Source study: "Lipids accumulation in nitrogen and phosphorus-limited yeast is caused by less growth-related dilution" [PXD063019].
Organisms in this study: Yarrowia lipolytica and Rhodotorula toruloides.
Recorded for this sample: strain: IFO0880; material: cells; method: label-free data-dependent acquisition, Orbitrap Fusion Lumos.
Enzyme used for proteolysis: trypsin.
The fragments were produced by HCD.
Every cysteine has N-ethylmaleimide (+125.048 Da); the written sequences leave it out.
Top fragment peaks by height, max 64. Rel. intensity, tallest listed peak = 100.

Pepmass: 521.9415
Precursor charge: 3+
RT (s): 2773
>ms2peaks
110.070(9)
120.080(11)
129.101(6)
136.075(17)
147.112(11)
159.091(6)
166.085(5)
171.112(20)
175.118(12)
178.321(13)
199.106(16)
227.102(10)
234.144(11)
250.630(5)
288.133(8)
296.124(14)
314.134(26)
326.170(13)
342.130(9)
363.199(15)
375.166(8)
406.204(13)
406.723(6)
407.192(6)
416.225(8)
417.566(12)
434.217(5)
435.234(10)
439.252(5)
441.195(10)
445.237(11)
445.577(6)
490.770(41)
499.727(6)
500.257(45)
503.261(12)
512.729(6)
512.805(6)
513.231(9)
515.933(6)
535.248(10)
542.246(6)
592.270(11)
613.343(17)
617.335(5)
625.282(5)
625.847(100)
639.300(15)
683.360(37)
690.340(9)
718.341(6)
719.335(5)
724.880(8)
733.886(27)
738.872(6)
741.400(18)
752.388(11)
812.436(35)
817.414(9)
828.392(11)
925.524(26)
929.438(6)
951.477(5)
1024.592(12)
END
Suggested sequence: PTDPEVLAQLHSTR
Confidence in the match: confident
Modifications: none
Monoisotopic mass: 1562.8053 Da
Precursor error: -1.7 ppm
Explained intensity: 64%
Residues whose order the peaks leave open: P4-E5, S12-T13
Peak identities: Imm-H 110.070; a2 171.112; y1 175.118; b2 199.106; int PE 227.102; y4++ 250.630; b3-H2O 296.124; b3 314.134; int PEV 326.170; int DPE 342.130; y3 363.199; y7++ 406.723; y11+++ 417.566; int PEVL 439.252; int DPEV 441.195; y4 500.257; y9++ 512.805; parent-H2O+++ 515.933; y5 613.343; y11-NH3++ 617.335; y11++ 625.847; b6 639.300; y12++ 683.360; y13-H2O++ 724.880; y13++ 733.886; y6 741.400; b7 752.388; y7 812.436; y8 925.524; b9 951.477; y9 1024.592